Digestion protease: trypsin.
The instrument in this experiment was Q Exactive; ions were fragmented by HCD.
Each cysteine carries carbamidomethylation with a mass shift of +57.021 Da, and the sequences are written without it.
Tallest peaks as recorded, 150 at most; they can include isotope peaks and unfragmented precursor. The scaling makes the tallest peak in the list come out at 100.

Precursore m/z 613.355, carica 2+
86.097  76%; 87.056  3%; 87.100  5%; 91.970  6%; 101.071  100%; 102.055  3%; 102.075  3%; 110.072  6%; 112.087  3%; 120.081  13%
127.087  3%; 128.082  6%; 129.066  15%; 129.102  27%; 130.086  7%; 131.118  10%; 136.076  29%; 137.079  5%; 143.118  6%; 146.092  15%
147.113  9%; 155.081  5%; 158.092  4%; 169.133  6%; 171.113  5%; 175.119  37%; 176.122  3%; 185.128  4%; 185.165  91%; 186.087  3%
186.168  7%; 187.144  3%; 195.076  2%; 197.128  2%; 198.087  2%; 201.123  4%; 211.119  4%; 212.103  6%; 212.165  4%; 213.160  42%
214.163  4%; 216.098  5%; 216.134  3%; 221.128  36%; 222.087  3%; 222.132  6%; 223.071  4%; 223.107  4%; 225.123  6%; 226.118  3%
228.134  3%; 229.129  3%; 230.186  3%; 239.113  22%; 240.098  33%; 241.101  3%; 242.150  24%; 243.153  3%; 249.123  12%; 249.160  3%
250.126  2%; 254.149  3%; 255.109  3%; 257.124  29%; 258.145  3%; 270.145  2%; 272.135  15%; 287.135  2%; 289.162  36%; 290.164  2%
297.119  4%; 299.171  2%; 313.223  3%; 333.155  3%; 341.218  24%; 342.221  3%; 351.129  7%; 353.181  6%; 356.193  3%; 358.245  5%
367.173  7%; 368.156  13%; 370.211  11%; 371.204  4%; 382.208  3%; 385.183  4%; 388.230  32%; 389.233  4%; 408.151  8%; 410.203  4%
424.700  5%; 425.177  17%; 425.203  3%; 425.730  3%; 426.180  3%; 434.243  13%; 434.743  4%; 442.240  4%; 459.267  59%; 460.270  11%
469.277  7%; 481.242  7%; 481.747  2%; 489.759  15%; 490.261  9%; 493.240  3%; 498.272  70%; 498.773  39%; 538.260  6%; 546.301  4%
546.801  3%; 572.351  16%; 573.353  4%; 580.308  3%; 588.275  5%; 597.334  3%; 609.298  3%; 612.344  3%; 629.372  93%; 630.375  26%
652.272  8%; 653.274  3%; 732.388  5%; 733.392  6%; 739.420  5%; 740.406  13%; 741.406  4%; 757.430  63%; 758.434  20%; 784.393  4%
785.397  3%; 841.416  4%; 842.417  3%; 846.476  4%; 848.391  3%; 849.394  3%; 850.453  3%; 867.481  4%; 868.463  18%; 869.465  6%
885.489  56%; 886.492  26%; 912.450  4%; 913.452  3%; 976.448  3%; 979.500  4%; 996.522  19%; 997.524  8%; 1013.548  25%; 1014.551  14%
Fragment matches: Imm-Q (101.071), y6+ (629.372), a2+ (185.165), Imm-L/I (86.097), y7+ (757.430), y4+ (459.267), y8+ (885.489), b2+ (213.160), y1+ (175.119), y2+ (289.162), y3+ (388.230), QQ internal (257.124), y8+ M+1 (886.492), y6+ M+1 (630.375), y9+ (1013.548), b3+ (341.218), LQ internal (242.150), y7+ M+1 (758.434), y9-NH3+ (996.522), y8-NH3+ (868.463), y5+ (572.351), y2-NH3+ (272.135), y9+ M+1 (1014.551), y7-NH3+ (740.406), y4+ M+1 (460.270), LQQ internal (370.211), y9-NH3+ M+1 (997.524), a2+ M+1 (186.168), b4+ (469.277), y8-NH3+ M+1 (869.465), GL-CO internal (143.118), GL internal (171.113), Imm-L/I M+1 (87.100), y1-NH3+ (158.092), QQQ internal (385.183), y5+ M+1 (573.353), y3-NH3+ (371.204), LA internal (185.128), y7-NH3+ M+1 (741.406), y3+ M+1 (389.233), b2+ M+1 (214.163), y4-NH3+ (442.240), QG internal (186.087), Imm-Q M+1 (102.075), Imm-R-NH3 (112.087), a3+ (313.223), b5+ (597.334), b3+ M+1 (342.221), b5-NH3+ (580.308), Imm-N (87.056), LQ internal M+1 (243.153), QQ-CO internal (229.129), y1+ M+1 (176.122), QGL internal (299.171), y2+ M+1 (290.164)
Sequences that fit:
  VLQQQGLAVNR (high)
Mods: none; Bonds covered: 9 of 10; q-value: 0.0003; Observed mass: 1224.695 Da; Residues whose order the peaks leave open: V1-L2